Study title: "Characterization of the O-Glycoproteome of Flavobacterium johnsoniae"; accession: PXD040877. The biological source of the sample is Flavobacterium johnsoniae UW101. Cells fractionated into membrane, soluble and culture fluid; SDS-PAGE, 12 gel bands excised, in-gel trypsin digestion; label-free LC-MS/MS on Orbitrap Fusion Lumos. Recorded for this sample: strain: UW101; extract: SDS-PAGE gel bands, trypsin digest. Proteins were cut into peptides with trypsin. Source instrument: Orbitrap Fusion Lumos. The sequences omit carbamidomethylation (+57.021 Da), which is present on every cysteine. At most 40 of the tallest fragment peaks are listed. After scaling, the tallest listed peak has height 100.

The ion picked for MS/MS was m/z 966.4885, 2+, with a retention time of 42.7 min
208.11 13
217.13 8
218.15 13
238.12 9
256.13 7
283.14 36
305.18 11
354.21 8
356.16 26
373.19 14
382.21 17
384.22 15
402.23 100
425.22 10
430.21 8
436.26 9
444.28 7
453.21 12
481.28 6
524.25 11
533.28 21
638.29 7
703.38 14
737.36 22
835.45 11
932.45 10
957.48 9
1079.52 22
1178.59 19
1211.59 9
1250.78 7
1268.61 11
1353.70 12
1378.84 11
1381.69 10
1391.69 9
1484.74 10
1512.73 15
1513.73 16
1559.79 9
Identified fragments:
* 218.15 = y2
* 305.18 = y3
* 402.23 = y4
* 533.28 = y5
* 703.38 = y7
* 932.45 = y9
* 1079.52 = y10
* 1178.59 = y11
* 1391.69 = y13
* 1559.79 = y15
* 373.19 = b3
* 384.22 = y4-H2O
* 208.11 = b2-H2O
* 356.16 = b3-NH3
* 453.21 = b4-NH3
* 524.25 = b5-NH3
* 638.29 = b6-NH3
* 737.36 = b7-NH3
* 835.45 = b8-H2O
* 1211.59 = b11-H2O
* 1268.61 = b12-H2O
* 1381.69 = b13-H2O
* 1512.73 = b14-H2O
* 957.48 = parent-H2O^2
* 238.12 = internal PSA-H2O
* 256.13 = internal PSA
* 283.14 = internal PAN
* 382.21 = internal PANV
* 430.21 = internal FPAN
* 481.28 = internal PANVV
* 1513.73 = b14-H2O iso1
Match: QPFPANVVFNN(deam)GLMPSAK
Conf.: strong
Next best: QPFPANVVFN(deam)NGLMPSAK (very weak)
The doubt is over which residue is modified.
Calculated monoisotopic mass: 1930.9611 Da
Share of listed intensity explained: 86%
Cleavages seen: 10 of 17
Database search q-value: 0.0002
Source protein: cellulase (Fjoh_1022, A5FL64)
Location: 21-38
Organism: Flavobacterium johnsoniae
Order not fixed by the main ion series: Q1-F3, P4-A5, N6-V7, N10-N11, G12-L13, A17-K18